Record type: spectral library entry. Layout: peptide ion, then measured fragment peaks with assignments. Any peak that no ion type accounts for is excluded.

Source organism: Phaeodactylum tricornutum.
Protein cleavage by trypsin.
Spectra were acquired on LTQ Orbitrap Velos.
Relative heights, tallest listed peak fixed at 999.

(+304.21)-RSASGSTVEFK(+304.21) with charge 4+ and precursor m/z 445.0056
(102.055,190) "immonium E"
(226.161,61) "y1++"
(229.118,24) "internal-VE"
(299.695,178) "y2++"
(305.210,87) "intact tag"
(382.221,29) "b5++"
(416.731,66) "b6-H2O++"
(425.736,174) "b6++"
(451.315,999) "y1+"
(467.255,457) "b7-H2O++"
(476.260,993) "b7++"
(516.790,134) "b8-H2O++"
(525.794,362) "b8++"
(590.316,462) "b9++"
(598.384,363) "y2+"
(709.416,86) "y3-H2O+"
(727.426,136) "y3+"
(745.419,55) "b5-H2O+"
(850.463,49) "b6+"
(933.503,59) "b7-H2O+"
(951.513,120) "b7+"
(1050.579,18) "b8+"
Probability correct: 99%

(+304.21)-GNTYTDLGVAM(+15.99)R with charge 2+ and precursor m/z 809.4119
(112.087,119) "immonium R-NH3"
(136.075,155) "immonium Y"
(175.119,583) "y1+"
(258.156,83) "y2-CH4SO+"
(305.129,42) "y2-NH3+"
(329.193,79) "y3-CH4SO+"
(362.231,278) "b1+"
(448.278,87) "a2+"
(476.273,228) "b2+"
(485.282,170) "y5-CH4SO+"
(549.324,65) "a3+"
(559.306,57) "b3-H2O+"
(577.322,202) "b3+"
(598.366,999) "y6-CH4SO+"
(662.372,60) "y6+"
(712.391,84) "a4+"
(713.393,125) "y7-CH4SO+"
(740.379,130) "b4+"
(777.412,373) "p-CH4SO++"
(814.441,149) "y8-CH4SO+"
(841.437,67) "b5+"
(939.422,40) "b6-NH3+"
(956.462,375) "b6+"
(977.505,158) "y9-CH4SO+"
(1069.553,86) "b7+"
(1078.551,140) "y10-CH4SO+"
(1126.562,173) "b8+"
(1192.599,87) "y11-CH4SO+"
(1197.641,62) "a9+"
(1225.640,64) "b9+"
(1296.683,38) "b10+"
Probability correct: 99%

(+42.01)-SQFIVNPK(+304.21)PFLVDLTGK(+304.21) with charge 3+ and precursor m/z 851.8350
(101.071,43) "immonium Q"
(212.103,18) "internal-NP"
(214.118,28) "internal-VN"
(217.134,28) "internal-PF-CO"
(233.164,19) "internal-FI-CO"
(240.098,791) "b2-H2O+"
(245.128,41) "internal-PF"
(258.108,401) "b2+"
(261.161,45) "internal-FI"
(305.210,114) "intact tag"
(358.214,71) "internal-PFL"
(377.182,117) "a3+"
(387.165,28) "b3-H2O+"
(389.216,20) "internal-QFI"
(405.177,999) "b3+"
(451.314,113) "y1+"
(490.264,49) "a4+"
(500.255,22) "b4-H2O+"
(508.337,245) "y2+"
(518.260,398) "b4+"
(530.357,126) "internal-PK(+304.21)"
(572.308,52) "internal-PFLVD"
(609.384,256) "y3+"
(617.327,67) "b5+"
(644.398,136) "internal-NPK(+304.21)"
(647.392,24) "y9++"
(722.469,149) "y4+"
(743.470,120) "internal-VNPK(+304.21)"
(774.480,19) "internal-PK(+304.21)PF"
(820.459,17) "y5-NH3+"
(837.494,208) "y5+"
(863.539,41) "y10++"
(912.063,441) "y11++"
(936.565,106) "y6+"
(960.078,24) "y12-H2O++"
(969.090,130) "y12++"
(1018.624,93) "y13++"
(1049.647,46) "y7+"
(1075.165,26) "y14++"
(1260.710,51) "b8+"
(1275.768,19) "y9-H2O+"
(1293.766,366) "y9+"
Probability correct: 99%

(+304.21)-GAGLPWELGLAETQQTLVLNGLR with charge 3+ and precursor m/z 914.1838
(101.071,21) "immonium Q"
(102.055,36) "immonium E"
(143.118,20) "internal-GL-CO"
(171.112,26) "internal-GL"
(175.119,85) "y1+"
(201.087,48) "internal-AE"
(212.102,23) "internal-TQ-H2O"
(230.113,49) "internal-TQ"
(242.149,31) "internal-AGL"
(256.145,47) "internal-PW-CO"
(257.124,15) "internal-QQ"
(284.141,91) "internal-PW"
(345.224,116) "y3+"
(362.231,24) "b1+"
(413.181,249) "internal-PWE"
(433.270,57) "b2+"
(442.240,29) "y4-NH3+"
(459.267,163) "y4+"
(490.289,134) "b3+"
(572.352,289) "y5+"
(575.377,116) "a4+"
(583.289,49) "internal-PWELG"
(603.373,999) "b4+"
(671.420,211) "y6+"
(784.505,182) "y7+"
(885.552,273) "y8+"
(886.494,155) "b6+"
(987.553,27) "a7+"
(995.601,25) "y9-H2O+"
(996.587,48) "y9-NH3+"
(1013.610,295) "y9+"
(1015.546,392) "b7+"
(1124.652,51) "y10-NH3+"
(1128.631,143) "b8+"
(1141.666,201) "y10+"
(1185.652,282) "b9+"
(1224.719,17) "y11-H2O+"
(1225.701,32) "y11-NH3+"
(1242.717,244) "y11+"
(1298.735,103) "b10+"
(1353.740,47) "y12-H2O+"
(1354.737,49) "y12-NH3+"
(1369.773,92) "b11+"
(1371.755,252) "y12+"
(1424.784,37) "y13-H2O+"
(1425.760,46) "y13-NH3+"
(1442.798,185) "y13+"
(1498.811,62) "b12+"
(1555.881,40) "y14+"
(1612.907,77) "y15+"
Probability correct: 99%